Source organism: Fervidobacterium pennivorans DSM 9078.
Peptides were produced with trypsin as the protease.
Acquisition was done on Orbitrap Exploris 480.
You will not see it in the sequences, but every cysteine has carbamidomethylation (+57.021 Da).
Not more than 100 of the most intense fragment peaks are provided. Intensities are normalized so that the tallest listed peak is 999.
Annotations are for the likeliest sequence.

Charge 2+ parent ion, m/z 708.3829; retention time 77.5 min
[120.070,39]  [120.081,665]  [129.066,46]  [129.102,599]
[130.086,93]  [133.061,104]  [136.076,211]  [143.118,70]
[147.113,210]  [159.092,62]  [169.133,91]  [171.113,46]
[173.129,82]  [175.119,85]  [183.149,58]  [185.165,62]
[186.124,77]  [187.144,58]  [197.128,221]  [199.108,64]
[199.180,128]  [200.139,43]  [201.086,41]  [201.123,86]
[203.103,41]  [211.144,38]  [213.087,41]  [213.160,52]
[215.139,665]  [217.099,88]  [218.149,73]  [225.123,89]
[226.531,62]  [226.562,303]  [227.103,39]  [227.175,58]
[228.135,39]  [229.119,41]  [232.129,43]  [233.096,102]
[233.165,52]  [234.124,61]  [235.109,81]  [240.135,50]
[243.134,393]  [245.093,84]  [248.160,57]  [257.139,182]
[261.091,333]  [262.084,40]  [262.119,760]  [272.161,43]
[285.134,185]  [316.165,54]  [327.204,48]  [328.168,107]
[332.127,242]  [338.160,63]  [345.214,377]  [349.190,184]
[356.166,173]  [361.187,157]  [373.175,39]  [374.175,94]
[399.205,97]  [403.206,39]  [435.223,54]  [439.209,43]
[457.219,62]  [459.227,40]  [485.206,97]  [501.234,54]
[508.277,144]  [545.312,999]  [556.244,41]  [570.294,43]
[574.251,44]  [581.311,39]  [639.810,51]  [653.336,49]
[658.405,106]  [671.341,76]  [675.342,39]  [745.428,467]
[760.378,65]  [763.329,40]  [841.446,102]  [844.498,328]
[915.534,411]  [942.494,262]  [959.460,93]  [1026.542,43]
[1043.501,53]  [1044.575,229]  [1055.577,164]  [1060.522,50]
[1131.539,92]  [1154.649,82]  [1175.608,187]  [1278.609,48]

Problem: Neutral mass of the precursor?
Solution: 1414.751 Da, where the mass equals 2 times (m/z − 1.00728).

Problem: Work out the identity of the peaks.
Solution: 262.119: b2 | 120.081: imm F | 129.102: y1-H2O | 745.428: b7 | 345.214: y3 | 942.494: y8 | 136.076: imm Y | 147.113: y1 | 1055.577: y9 | 361.187: b3 | 508.277: y4 | 841.446: y7 | 130.086: y1-NH3 | 245.093: b2-NH3 | 1154.649: y10 | 671.341: y5 | 234.124: a2 | 248.160: y2 | 435.223: internal TGIY | 653.336: y5-H2O | 327.204: y3-H2O | 272.161: internal ITG

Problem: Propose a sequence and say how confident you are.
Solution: FNVITGIYYPTK
Confidence in the match: confident

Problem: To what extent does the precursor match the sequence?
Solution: The calculated value is m/z 708.3821, and the resulting error is +1.1 ppm.

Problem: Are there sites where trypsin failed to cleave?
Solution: No missed sites.

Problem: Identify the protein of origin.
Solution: Amino acid/amide ABC transporter ATP-binding protein 1, HAAT family (Ferpe_1494, H9UDH0), residues 61 to 72.